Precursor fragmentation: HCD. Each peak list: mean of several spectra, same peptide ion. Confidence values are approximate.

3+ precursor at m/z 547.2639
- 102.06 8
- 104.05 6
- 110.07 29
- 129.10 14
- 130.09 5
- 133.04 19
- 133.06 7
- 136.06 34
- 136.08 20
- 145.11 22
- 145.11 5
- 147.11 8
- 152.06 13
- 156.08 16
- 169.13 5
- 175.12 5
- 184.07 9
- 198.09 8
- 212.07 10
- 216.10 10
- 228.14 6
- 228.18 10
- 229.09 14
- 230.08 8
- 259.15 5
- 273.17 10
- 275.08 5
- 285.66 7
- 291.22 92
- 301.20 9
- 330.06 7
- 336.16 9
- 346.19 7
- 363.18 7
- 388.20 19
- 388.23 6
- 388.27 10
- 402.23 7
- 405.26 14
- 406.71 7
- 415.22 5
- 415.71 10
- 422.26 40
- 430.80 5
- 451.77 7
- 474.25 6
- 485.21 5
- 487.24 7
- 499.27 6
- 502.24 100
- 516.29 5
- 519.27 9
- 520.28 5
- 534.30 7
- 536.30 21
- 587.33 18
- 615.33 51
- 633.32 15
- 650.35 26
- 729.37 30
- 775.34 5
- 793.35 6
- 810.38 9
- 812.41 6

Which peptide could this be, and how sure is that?
[iTRAQ4plex]-QDNINTC[Carbamidomethyl]NNMK[iTRAQ4plex]
Confidence: confident

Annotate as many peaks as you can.
104.05 Imm-M
133.04 Imm-C(cam)
145.11 tag ion
198.09 internal NT-H2O
216.10 internal NT
228.14 internal NI
229.09 internal NN
230.08 internal DN
273.17 b1
275.08 internal C[Carbamidomethyl]N
291.22 y1
388.20 b2
422.26 y2
474.25 a3
485.21 b3-NH3
502.24 b3
519.27 y3-NH3
520.28 y3-NH3 isotope
536.30 y3
587.33 a4
615.33 b4
633.32 y4-NH3
650.35 y4
729.37 b5
793.35 y5-NH3
810.38 y5
812.41 b6-H2O

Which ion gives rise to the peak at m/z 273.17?
It is b1 at m/z 273.17: the first residue (Q), charge 1+.

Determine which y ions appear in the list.
y1, y2, y3, y4 and y5.

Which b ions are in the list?
b1, b2, b3, b4 and b5.